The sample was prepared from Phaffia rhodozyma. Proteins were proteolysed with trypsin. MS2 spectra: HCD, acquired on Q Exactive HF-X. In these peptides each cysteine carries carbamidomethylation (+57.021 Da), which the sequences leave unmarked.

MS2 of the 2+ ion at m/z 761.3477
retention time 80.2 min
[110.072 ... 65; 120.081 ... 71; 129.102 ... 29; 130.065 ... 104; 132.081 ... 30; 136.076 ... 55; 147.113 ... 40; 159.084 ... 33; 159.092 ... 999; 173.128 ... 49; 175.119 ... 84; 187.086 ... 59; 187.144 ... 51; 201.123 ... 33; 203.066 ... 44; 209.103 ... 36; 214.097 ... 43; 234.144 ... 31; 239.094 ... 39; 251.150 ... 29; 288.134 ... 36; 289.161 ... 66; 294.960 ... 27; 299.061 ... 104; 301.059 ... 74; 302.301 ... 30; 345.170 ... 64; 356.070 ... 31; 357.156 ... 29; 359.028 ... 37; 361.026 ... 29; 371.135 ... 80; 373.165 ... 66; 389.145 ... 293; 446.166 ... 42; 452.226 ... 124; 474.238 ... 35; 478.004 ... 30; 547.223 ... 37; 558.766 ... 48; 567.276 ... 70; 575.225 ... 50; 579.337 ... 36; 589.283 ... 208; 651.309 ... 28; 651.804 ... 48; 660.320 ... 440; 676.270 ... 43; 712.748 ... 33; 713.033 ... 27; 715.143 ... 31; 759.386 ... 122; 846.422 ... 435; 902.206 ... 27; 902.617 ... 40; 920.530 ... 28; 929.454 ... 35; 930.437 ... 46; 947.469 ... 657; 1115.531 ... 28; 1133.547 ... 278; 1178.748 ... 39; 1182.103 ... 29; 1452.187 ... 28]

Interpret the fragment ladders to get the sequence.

From precursor m/z 761.3477 and charge 2+, the neutral mass comes to 1520.681 Da.

The y ions, taken from the C-terminus, build up from water plus a proton (19.018):
y1 175.119: +156.101 = R
y2 289.161: +114.042 = N
y3 452.226: +163.065 = Y
y4 589.283: +137.057 = H
y5 660.320: +71.037 = A
y6 759.386: +99.066 = V
y7 846.422: +87.036 = S
y8 947.469: +101.047 = T
y9 1133.547: +186.078 = W
From the final y ion to the whole peptide (MH+): 388.14 = a gap that this step does not resolve

The b series goes from the N-terminus, and its starting value is a proton (1.007):
b2 203.066: +202.059 = a gap, perhaps A + M, or D + S
b3 389.145: +186.079 = W
b4 575.225: +186.080 = W
b5 676.270: +101.045 = T

Sequence with mass gaps: [gap 202.059]WWTSVAHYNR.

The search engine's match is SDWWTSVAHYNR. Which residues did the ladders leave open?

202.059 = SD (calculated 202.059)
Whole peptide: calculated 1520.680 Da, measured 1520.681.

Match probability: 99%
What each peak is: 175.119 y1+; 289.161 y2+; 452.226 y3+; 589.283 y4+; 660.320 y5+; 759.386 y6+; 846.422 y7+; 947.469 y8+; 474.238 y8++; 1133.547 y9+; 567.276 y9++; 203.066 b2+; 389.145 b3+; 575.225 b4+; 676.270 b5+; 929.454 y8-H2O+; 930.437 y8-NH3+; 1115.531 y9-H2O+; 558.766 y9-NH3++; 651.309 y10-H2O++; 651.804 y10-NH3++; 371.135 b3-H2O+; 209.103 int AH; 288.134 int WT; 345.170 int WW-CO; 373.165 int WW; 110.072 immonium H; 136.076 immonium Y; 159.092 immonium W